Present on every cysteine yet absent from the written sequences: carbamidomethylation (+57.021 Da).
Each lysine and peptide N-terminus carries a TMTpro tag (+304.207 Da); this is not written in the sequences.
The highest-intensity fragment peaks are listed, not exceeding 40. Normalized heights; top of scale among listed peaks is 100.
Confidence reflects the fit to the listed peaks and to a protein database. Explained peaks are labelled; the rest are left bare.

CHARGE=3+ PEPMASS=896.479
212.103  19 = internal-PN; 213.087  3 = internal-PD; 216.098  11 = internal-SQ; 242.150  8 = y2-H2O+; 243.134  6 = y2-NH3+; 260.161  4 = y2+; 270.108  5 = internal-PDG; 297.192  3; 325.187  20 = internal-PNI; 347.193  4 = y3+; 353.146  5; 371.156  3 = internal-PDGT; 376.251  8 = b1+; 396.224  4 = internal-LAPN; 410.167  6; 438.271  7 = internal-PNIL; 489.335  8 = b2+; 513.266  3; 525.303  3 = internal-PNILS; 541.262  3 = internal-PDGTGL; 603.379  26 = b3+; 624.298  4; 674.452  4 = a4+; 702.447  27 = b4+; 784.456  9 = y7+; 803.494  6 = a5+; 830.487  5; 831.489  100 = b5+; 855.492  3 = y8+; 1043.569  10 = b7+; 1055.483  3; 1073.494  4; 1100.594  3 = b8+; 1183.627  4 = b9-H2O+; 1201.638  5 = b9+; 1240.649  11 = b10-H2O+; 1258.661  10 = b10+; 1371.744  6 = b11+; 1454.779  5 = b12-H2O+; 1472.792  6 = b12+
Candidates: {"ALNVEPDGTGLTCSLAPNILSQL": "99%"}
Mods: only the fixed ones | Elemental formula: C110[13C]7H196N28[15N]2O39S | Calculated mass: 2686.4172 Da | Explained intensity: 91% | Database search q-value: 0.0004 | Source protein: Peroxiredoxin-5, mitochondrial (Prdx5, Q9R063) | Residues: 191-213 | Protein's organism: Rattus norvegicus

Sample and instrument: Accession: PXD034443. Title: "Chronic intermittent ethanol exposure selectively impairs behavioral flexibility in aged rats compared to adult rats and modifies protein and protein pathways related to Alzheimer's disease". organism=Rattus norvegicus. Sample details: material: hippocampus; time: young adult (8 weeks old at start); tmt mix: ethanol gavage and water gavage rats; fraction: 4. The sample was digested using trypsin. Instrument used: Q Exactive HF.